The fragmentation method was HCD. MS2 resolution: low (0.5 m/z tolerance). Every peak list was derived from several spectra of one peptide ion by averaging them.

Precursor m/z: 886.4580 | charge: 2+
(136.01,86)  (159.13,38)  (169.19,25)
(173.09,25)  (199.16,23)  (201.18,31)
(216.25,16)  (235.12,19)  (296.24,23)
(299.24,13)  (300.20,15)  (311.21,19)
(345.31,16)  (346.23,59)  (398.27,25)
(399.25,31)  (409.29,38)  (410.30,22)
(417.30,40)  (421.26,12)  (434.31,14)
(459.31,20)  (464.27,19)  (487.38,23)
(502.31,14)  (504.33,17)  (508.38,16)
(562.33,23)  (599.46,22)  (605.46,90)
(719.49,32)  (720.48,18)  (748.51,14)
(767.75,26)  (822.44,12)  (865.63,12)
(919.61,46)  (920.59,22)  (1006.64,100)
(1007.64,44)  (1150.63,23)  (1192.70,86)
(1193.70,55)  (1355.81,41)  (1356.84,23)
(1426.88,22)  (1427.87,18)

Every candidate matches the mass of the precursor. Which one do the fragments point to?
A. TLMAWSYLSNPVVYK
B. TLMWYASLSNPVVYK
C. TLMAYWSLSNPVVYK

The answer is C, TLMAYWSLSNPVVYK. Totals of matched b and y ions: 9 for A, 8 for B and 11 for C.

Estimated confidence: 0.99
Annotation: 1006.64 y9; 605.46 y5; 136.01 imm(Y); 1192.70 y10; 346.23 b3; 1193.70 y10 M+1; 919.61 y8; 1007.64 y9 M+1; 1355.81 y11; 417.30 b4; 409.29 y3; 159.13 imm(W); 719.49 y6; 399.25 b4-18; 1150.63 b10-17; 562.33 b5-18; 1356.84 y11 M+1; 1426.88 y12; 920.59 y8 M+1; 1427.87 y12 M+1; 720.48 y6 M+1; 508.38 y4; 748.51 b6-18